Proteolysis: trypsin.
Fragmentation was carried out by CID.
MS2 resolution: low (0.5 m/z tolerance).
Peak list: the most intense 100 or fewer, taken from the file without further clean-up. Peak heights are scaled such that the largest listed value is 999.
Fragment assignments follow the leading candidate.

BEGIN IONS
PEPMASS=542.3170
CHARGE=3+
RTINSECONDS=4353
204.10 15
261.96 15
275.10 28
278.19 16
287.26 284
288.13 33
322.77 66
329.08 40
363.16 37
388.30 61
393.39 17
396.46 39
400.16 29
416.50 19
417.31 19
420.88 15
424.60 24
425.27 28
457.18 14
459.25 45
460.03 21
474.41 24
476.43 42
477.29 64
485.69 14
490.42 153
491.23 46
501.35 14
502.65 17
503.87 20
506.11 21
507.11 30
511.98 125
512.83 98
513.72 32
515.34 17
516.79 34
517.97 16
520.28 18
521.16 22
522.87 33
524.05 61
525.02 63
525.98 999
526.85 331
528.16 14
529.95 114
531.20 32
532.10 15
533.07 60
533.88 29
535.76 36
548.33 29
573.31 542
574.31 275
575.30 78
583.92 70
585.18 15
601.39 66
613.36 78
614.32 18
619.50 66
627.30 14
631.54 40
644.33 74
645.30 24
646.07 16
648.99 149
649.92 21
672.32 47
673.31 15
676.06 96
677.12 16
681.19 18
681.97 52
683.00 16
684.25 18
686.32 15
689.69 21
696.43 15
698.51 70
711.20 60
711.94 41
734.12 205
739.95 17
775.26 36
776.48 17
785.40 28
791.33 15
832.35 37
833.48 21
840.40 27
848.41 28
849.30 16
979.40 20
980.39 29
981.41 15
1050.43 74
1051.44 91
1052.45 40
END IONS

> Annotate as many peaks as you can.
ion	m/z
y3	275.10
y4	388.30
y5	459.25
y7	601.39
y8	672.32
y9	785.40
y15(2+)	613.36
y16(2+)	648.99
y17(2+)	698.51
y18(2+)	734.12
b4	329.08
b5	400.16
b11	840.40
b17(2+)	676.06
y8 iso1	673.31

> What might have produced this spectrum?
#1 SAAVAGAVGGVLAAAALAGK [very strong, 99%]

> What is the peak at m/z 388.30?
Peak at m/z 388.30, assigned y4: the last 4 residues (LAGK), charge 1+.

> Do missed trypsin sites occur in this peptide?
Missed sites: 0.